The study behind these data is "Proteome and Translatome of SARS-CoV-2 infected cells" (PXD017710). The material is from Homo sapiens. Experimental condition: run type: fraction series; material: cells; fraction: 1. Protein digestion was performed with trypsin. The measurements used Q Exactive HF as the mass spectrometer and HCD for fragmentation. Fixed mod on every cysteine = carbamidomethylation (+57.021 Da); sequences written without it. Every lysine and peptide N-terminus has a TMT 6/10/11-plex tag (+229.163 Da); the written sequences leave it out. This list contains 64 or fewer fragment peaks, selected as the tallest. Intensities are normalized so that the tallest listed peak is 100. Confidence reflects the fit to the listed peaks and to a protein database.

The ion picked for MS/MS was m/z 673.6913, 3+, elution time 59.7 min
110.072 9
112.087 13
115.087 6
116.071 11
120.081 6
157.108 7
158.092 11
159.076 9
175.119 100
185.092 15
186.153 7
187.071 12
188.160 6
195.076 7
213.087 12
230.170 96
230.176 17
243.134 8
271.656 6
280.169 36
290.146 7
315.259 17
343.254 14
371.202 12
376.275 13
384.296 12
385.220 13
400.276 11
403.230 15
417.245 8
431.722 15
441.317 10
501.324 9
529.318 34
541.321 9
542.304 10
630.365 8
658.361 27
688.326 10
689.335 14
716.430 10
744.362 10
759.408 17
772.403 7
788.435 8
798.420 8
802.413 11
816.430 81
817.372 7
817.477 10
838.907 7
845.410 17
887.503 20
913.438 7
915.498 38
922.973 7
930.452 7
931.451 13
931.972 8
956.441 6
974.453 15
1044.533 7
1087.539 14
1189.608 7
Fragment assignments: 175.119 is y1 +R | 290.146 is y2 +D | 403.230 is y3 +L | 280.169 is y4²⁺ +R | 431.722 is y7²⁺ +TSD | 838.907 is y15²⁺ | 343.254 is b1 +I | 400.276 is b2 +G | 529.318 is b3 +E | 658.361 is b4 +E | 759.408 is b5 +T | 816.430 is b6 +G | 915.498 is b7 +V | 922.973 is b15²⁺ | 157.108 is y1-H2O | 158.092 is y1-NH3 | 385.220 is y3-H2O | 541.321 is y4-H2O | 542.304 is y4-NH3 | 271.656 is y4-NH3²⁺ | 744.362 is y6-NH3 | 845.410 is y7-NH3 | 974.453 is y8-NH3 | 1087.539 is y9-NH3 | 798.420 is b6-H2O | 315.259 is a1 | 501.324 is a3 | 630.365 is a4 | 788.435 is a6 | 887.503 is a7 | 159.076 is int(TG) | 187.071 is int(GE) | 243.134 is int(IE) | 112.087 is imm(R-NH3) | 230.170 is whole tag
Sequences that fit:
- IGEETGVIETSDRLDR (99%)
Modified residues: only the fixed ones
Chemical formula: C81[13C]4H144N23[15N]O32
Calculated mass: 2018.0483 Da
Precursor mass error: +1.9 ppm
Matched intensity: 73%
Backbone bonds with an ion: 12 of 15
Protein: Protocadherin Fat 1 (FAT1, Q14517)
Position in protein: 1084-1099
Protein's organism: Homo sapiens
Neutral mass: 2018.052 Da